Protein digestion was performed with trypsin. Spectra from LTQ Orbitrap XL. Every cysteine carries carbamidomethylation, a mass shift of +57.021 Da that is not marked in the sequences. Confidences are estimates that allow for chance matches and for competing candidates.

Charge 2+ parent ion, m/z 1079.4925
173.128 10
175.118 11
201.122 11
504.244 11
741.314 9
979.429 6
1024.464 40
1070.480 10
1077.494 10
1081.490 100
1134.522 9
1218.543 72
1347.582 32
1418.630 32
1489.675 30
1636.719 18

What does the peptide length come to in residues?
A total of 20 residues.

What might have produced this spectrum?
SIASYFAAEHGPSVCGMAFR
Posterior probability: 0.99

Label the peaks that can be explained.
y10 1081.490; y11 1218.543; y9 1024.464; y12 1347.582; y13 1418.630; y14 1489.675; y15 1636.719; y1 175.118; b2 201.122; b5-H2O 504.244; p-H2O++ 1070.480; b10 1077.494; a2 173.128; y6 741.314; b11 1134.522; y18++ 979.429

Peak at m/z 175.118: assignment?
The peak at m/z 175.118 is y1: the last residue (R), charge 1+.

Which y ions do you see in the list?
y1, y6, y9, y10, y11, y12, y13, y14, y15 and y18.